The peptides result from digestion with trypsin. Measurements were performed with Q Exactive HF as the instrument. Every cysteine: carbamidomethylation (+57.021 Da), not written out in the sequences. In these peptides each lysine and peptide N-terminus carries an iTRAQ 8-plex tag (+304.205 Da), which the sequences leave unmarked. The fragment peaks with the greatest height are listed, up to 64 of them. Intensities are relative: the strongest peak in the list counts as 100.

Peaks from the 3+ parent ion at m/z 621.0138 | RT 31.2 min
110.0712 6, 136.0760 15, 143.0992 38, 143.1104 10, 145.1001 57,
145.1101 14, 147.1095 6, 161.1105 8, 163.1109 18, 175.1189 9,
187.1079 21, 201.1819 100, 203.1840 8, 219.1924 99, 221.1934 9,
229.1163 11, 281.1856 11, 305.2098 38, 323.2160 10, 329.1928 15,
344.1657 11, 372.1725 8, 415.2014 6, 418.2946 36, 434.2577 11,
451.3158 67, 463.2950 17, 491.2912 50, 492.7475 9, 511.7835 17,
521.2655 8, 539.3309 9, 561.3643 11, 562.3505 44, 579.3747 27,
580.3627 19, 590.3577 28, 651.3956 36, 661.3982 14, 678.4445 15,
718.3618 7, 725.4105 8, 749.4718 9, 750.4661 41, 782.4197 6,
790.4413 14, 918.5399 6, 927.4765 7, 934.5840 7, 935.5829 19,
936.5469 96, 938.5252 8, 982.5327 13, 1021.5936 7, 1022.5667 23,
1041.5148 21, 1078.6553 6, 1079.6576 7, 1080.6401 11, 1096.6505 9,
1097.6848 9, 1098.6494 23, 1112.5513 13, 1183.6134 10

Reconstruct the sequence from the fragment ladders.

For the precursor at m/z 621.0138 in charge state 3+, the neutral mass is 1860.020 Da.

From the C-terminus, the y series, with water plus one proton (19.018) as its origin:
y1 451.3158: +432.2980 = K(+304.21)
y2 579.3747: +128.0589 = Q
y3 678.4445: +99.0698 = V
y4 749.4718: +71.0273 = A
From the last y ion to the intact peptide (MH+): 1111.56 = an unresolved gap

b-ion ladder, read starting at the N-terminus, from a single proton (1.007):
b1 418.2946: +417.2873 = L/I with the terminal +304.21
b3 562.3505: +144.0559 = a mass that would fit G + S
b4 725.4105: +163.0600 = Y
b6 927.4765: +202.0660 = a mass that would fit A + M, or D + S
b ion 1041.5148: +114.0383 = perhaps N, or G + G
b ion 1112.5513: +71.0365 = A

Sequence with mass gaps: L[144.0559 Da]Y[202.0660 Da][114.0383 Da]AAVQK. Mass does not tell L from I, so L stands for either.

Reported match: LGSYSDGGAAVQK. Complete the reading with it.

144.0559 Da is GS, whose residues add up to 144.053.
202.0660 Da is SD, whose residues add up to 202.059.
114.0383 Da is GG, whose residues add up to 114.043.
The peptide's calculated mass is 1860.020 Da.

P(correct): 99%
What each peak is:
451.3158  y1
562.3505  b3
305.2098  whole tag
418.2946  b1
579.3747  y2
1041.5148  b8
136.0760  Imm-Y
678.4445  y3
1112.5513  b9
561.3643  y2-H2O
749.4718  y4
725.4105  b4
927.4765  b6